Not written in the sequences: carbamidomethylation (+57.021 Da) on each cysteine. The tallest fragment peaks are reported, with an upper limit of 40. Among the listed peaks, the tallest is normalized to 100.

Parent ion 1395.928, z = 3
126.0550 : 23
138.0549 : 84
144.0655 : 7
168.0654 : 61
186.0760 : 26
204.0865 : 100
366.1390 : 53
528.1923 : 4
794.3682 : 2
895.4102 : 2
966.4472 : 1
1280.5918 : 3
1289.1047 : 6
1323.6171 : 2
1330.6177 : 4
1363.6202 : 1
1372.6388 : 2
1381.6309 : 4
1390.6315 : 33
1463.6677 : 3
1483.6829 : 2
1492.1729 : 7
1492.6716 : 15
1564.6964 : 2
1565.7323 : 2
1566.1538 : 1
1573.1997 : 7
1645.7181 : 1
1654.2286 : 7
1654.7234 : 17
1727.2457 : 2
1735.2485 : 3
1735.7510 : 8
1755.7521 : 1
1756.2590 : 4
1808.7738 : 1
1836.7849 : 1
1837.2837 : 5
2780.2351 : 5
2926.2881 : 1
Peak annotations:
1483.68  y(12)
794.37  b(7)
895.41  b(8)
966.45  b(9)
1323.62  b(12)
138.05  oxonium HexNAc fragment
144.07  oxonium HexNAc fragment
168.07  oxonium HexNAc-2H2O
186.08  oxonium HexNAc-H2O
204.09  oxonium HexNAc
366.14  oxonium HexHexNAc
528.19  oxonium Hex2HexNAc
1289.10  Y0 2+
1390.63  Y1 2+
1463.67  Y1+Fuc 2+
1492.17  Y2 2+
1573.20  Y3 2+
1654.23  Y4 2+
1735.25  Y5 2+
1492.67  Y2 2+ M+1
1654.72  Y4 2+ M+1
1735.75  Y5 2+ M+1
Interpretation: VDDVEVHTAQTQPREEQFN(HexNAc4Hex4Fuc1)STF selected as M+2
Est. probability: 90%
Modifications: an N-glycan of composition HexNAc4Hex4Fuc1 on N19 | Monoisotopic mass: 4182.7646 Da | Backbone bonds with an ion: 5 of 21

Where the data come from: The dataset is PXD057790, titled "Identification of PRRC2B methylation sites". This one is from Homo sapiens. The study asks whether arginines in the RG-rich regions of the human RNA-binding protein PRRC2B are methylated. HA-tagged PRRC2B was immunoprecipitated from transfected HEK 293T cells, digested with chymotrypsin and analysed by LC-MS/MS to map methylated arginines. Conditions of this sample: strain: HEK 293T; extract: chymotrypsin digest. Enzyme: chymotrypsin. The fragmentation method was HCD, and the measurements were made on Q Exactive.